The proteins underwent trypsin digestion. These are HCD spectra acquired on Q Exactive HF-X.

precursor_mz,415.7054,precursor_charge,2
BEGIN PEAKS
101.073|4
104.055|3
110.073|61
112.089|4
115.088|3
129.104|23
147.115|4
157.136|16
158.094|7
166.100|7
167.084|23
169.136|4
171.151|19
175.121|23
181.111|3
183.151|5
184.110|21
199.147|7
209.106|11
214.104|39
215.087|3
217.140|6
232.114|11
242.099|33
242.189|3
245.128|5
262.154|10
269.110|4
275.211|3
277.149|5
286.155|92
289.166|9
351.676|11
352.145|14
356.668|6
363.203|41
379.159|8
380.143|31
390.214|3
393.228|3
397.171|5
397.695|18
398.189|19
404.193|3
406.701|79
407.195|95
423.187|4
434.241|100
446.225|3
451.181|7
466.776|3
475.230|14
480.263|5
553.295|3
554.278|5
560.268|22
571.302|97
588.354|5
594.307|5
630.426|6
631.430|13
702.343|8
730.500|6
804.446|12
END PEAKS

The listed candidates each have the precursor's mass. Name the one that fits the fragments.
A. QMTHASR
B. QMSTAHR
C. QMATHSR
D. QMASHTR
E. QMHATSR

Option: E; peptide: QMHATSR. For the b and y ions, the match counts are 6 for A, 5 for B, 6 for C, 5 for D and 9 for E.

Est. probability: 99%
Matched peaks: 101.073: a1; 104.055: imm M; 110.073: imm H; 112.089: imm R-NH3; 158.094: y1-NH3; 175.121: y1; 181.111: internal HA-CO; 209.106: internal HA; 232.114: a2; 242.099: b2-H2O; 245.128: y2-NH3; 262.154: y2; 269.110: internal MH; 277.149: y5-H2O(2+); 286.155: y5(2+); 351.676: y6(2+); 363.203: y3; 379.159: b3-H2O; 380.143: b3-NH3; 397.171: b3; 406.701: p-H2O(2+); 407.195: p-NH3(2+); 434.241: y4; 451.181: b4-NH3; 553.295: y5-H2O; 554.278: y5-NH3; 571.302: y5; 702.343: y6